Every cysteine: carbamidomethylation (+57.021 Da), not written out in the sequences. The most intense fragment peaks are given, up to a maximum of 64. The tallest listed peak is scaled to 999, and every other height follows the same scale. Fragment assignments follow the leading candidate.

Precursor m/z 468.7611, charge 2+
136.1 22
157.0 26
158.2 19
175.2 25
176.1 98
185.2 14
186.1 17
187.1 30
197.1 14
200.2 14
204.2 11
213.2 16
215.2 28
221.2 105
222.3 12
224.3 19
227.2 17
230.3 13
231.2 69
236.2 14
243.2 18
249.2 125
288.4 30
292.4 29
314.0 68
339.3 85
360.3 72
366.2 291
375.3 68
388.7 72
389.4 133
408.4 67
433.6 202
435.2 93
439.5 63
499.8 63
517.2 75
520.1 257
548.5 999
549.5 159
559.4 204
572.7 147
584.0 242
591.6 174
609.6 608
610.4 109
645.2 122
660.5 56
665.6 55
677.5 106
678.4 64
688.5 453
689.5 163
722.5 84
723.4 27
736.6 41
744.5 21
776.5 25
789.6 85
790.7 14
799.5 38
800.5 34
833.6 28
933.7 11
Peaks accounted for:
b5: 548.5
y6: 688.5
y5: 559.4
y6 13C: 689.5
b5 13C: 549.5
y3: 389.4
b2: 249.2
a2: 221.2
b4: 435.2
y7: 789.6
b3-H2O: 360.3
b2-H2O: 231.2
y2: 288.4
y1: 175.2
b7-H2O: 744.5
y7 13C: 790.7
Match: FTEGLTIR, confident
PTMs: none
Measured neutral mass: 935.508 Da
Residues whose order the peaks leave open: none

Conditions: Digestion enzyme: trypsin. What were the spectra measured on? LTQ Orbitrap Velos. Low-resolution MS/MS; allow 0.5 m/z on fragment masses.